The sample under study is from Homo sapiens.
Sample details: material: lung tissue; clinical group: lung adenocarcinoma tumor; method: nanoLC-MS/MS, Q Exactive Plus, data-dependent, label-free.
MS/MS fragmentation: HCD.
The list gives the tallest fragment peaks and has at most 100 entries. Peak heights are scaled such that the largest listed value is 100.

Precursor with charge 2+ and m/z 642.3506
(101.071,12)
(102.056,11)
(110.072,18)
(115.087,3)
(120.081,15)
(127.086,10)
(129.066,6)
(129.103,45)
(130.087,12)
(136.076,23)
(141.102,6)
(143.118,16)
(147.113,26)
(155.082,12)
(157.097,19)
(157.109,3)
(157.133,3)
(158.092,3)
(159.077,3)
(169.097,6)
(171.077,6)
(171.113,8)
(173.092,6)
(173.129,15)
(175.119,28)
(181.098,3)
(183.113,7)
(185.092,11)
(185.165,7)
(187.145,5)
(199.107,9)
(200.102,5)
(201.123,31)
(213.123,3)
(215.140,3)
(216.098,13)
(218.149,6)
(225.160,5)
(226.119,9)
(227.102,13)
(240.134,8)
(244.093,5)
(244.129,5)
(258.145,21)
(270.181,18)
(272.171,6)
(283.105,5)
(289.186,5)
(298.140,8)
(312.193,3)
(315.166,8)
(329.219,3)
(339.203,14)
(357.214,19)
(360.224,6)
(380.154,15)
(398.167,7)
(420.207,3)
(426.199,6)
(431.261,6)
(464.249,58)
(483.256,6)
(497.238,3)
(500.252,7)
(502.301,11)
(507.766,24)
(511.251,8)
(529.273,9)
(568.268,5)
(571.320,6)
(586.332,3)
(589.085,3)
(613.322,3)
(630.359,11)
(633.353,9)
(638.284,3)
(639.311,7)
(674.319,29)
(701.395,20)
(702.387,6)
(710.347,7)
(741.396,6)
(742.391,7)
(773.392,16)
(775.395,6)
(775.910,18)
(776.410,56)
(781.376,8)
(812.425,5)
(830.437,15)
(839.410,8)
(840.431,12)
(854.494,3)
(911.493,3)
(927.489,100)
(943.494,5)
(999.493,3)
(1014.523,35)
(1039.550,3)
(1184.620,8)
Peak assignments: [(101.071, "imm(Q)"), (102.056, "imm(E)"), (129.103, "a2"), (130.087, "y1-NH3"), (143.118, "GI-CO internal"), (147.113, "y1"), (157.097, "b2"), (171.113, "GI internal"), (185.092, "SP internal"), (199.107, "PE-CO internal"), (200.102, "AQ internal"), (201.123, "y2-NH3"), (218.149, "y2"), (227.102, "PE internal"), (240.134, "GIS-H2O internal"), (258.145, "GIS internal"), (270.181, "b3"), (289.186, "y3"), (298.140, "PEA internal"), (329.219, "a4"), (339.203, "b4-H2O"), (357.214, "b4"), (360.224, "y4"), (426.199, "PEAQ internal"), (431.261, "y5"), (464.249, "y10++"), (497.238, "PEAQA internal"), (502.301, "y6"), (507.766, "y11++"), (630.359, "y7"), (701.395, "y8"), (812.425, "y9-H2O"), (830.437, "y9"), (927.489, "y10"), (1014.523, "y11"), (1184.620, "y13")]
Putative peptide: VGISPEAQAAAAAK
Probability correct: 99%
Modified residues: none
Chemical formula: C55H94N16O19
Theoretical neutral mass: 1282.6881 Da
Mass error: -1.1 ppm
Bonds covered: 13 of 13
Source protein: Elastin (ELN, P15502)
Protein positions: 435-448
Species: Homo sapiens